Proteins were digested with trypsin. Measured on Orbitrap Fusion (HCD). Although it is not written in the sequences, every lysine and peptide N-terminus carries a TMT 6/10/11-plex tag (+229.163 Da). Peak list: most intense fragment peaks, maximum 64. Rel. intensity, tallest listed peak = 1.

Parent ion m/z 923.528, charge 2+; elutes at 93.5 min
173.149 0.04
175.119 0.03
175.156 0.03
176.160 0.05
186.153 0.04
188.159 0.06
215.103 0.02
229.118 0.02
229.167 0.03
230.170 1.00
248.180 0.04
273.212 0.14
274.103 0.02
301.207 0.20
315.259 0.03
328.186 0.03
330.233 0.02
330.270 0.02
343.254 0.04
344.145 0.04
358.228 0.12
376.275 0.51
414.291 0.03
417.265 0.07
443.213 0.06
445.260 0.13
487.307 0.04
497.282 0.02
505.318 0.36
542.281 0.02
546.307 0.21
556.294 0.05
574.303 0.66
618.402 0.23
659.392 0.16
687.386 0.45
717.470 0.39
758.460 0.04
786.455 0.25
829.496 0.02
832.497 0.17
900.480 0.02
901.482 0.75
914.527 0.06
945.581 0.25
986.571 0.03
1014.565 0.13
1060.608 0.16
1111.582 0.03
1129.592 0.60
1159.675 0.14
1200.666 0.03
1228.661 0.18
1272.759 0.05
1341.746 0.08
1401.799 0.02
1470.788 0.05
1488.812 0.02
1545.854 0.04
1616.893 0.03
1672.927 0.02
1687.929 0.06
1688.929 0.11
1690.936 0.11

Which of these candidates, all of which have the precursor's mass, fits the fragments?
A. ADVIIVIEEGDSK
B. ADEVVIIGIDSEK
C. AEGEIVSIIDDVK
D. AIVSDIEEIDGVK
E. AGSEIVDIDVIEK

E; AGSEIVDIDVIEK. How many b and y ions match? 4 for A, 6 for B, 4 for C, 6 for D and 23 for E.

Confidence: 0.99
Marked peaks:
215.103: int. VD
229.118: int. DI
230.170: tag ion
273.212: a(1)
274.103: int. GSE
301.207: b(1)
328.186: int. IVD
330.233: a(2)
344.145: int. DID
358.228: b(2)
376.275: y(1)
417.265: a(3)
443.213: int. VDID
445.260: b(3)
487.307: y(2)-18
505.318: y(2)
546.307: a(4)
556.294: b(4)-18
574.303: b(4)
618.402: y(3)
659.392: a(5)
687.386: b(5)
717.470: y(4)
758.460: a(6)
786.455: b(6)
832.497: y(5)
901.482: b(7)
914.527: p-18(2+)
945.581: y(6)
986.571: a(8)
1014.565: b(8)
1060.608: y(7)
1111.582: b(9)-18
1129.592: b(9)
1159.675: y(8)
1200.666: a(10)
1228.661: b(10)
1272.759: y(9)
1341.746: b(11)
1401.799: y(10)
1470.788: b(12)
1545.854: y(12)